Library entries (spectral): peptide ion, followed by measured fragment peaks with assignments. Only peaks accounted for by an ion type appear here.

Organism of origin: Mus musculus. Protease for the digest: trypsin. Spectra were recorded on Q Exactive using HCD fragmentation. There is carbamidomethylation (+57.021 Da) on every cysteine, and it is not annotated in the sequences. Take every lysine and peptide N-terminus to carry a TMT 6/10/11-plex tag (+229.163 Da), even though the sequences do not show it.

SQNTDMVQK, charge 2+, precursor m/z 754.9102
230.17 / 999 cleaved tag
775.38 / 521 b(5)
376.28 / 385 y(1)
734.44 / 313 y(4)
906.42 / 309 b(6)
504.33 / 255 y(2)
1005.48 / 217 b(7)
317.20 / 213 b(1)
746.40 / 159 precursor-NH3 2+
603.40 / 157 y(3)
1133.54 / 154 b(8)
559.30 / 134 b(3)
445.26 / 133 b(2)
849.47 / 103 y(5)
289.21 / 95 a(1)
950.52 / 95 y(6)
487.31 / 85 y(2)-NH3
417.27 / 69 a(2)
1064.56 / 60 y(7)
745.90 / 58 precursor-H2O 2+
1192.61 / 55 y(8)
531.31 / 50 a(3)
Chance of being right: 0.99

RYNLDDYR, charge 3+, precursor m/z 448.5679
338.18 / 999 y(2)
136.08 / 548 imm. Y
175.12 / 452 y(1)
503.76 / 409 b(6) 2+
446.25 / 274 b(5) 2+
230.17 / 231 cleaved tag
646.35 / 197 b(3)-NH3
158.09 / 136 y(1)-NH3
453.21 / 120 y(3)
532.31 / 113 b(2)-NH3
321.16 / 112 y(2)-NH3
112.09 / 111 imm. R-NH3
332.19 / 81 b(3) 2+
568.24 / 81 y(4)
193.64 / 59 b(1) 2+
681.32 / 35 y(5)
Chance of being right: 0.99

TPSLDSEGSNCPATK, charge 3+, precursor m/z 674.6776
645.41 / 999 y(4)
477.32 / 450 y(2)
230.17 / 432 cleaved tag
743.41 / 428 b(5)
376.28 / 348 y(1)
548.36 / 338 y(3)
331.22 / 320 b(1)
133.04 / 271 imm. C(cam)
515.30 / 186 b(3)
102.06 / 177 imm. E
959.49 / 147 b(7)
628.39 / 141 b(4)
830.44 / 139 b(6)
141.10 / 116 internal PA-CO
323.21 / 109 y(4) 2+
1016.51 / 96 b(8)
169.10 / 84 internal PA
805.44 / 82 y(5)
314.21 / 78 y(4)-H2O 2+
1217.58 / 76 b(10)
303.22 / 74 a(1)
812.43 / 71 b(6)-H2O
217.08 / 66 internal SE
1103.54 / 66 b(9)
931.49 / 65 a(7)
199.07 / 59 internal SE-H2O
184.07 / 53 internal SN-H2O
1085.53 / 52 b(9)-H2O
202.08 / 52 internal SN
329.13 / 51 internal CPA
627.40 / 51 y(4)-H2O
275.08 / 48 internal NC
530.35 / 47 y(3)-H2O
274.10 / 43 internal SEG
Chance of being right: 0.99

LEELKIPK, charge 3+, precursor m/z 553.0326
230.17 / 999 cleaved tag
376.27 / 726 y(1)
473.33 / 591 y(2)
536.34 / 208 b(5) 2+
343.25 / 165 b(1)
315.26 / 128 a(1)
601.34 / 115 b(3)
592.89 / 99 b(6) 2+
528.88 / 99 y(5) 2+
444.30 / 92 a(2)
472.30 / 87 b(2)
657.92 / 85 y(7) 2+
586.41 / 80 y(3)
102.06 / 62 imm. E
593.40 / 47 y(6) 2+
Chance of being right: 0.99

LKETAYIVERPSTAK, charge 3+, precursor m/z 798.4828
230.17 / 999 cleaved tag
732.44 / 378 y(5)
582.85 / 331 b(6) 2+
376.27 / 319 y(1)
639.40 / 163 b(7) 2+
444.78 / 139 y(6) 2+
831.50 / 131 b(10) 2+
822.99 / 110 b(10)-NH3 2+
136.08 / 103 imm. Y
688.93 / 93 b(8) 2+
501.32 / 91 b(5) 2+
792.81 / 91 precursor-NH3 3+
315.26 / 89 a(1)
343.25 / 87 b(1)
753.45 / 76 b(9) 2+
447.31 / 72 y(2)
102.06 / 69 imm. E
1026.10 / 68 y(14) 2+
782.95 / 68 y(12) 2+
1277.78 / 66 b(7)
1164.70 / 63 b(6)
635.39 / 60 y(4)
436.26 / 60 y(6)-NH3 2+
Chance of being right: 0.99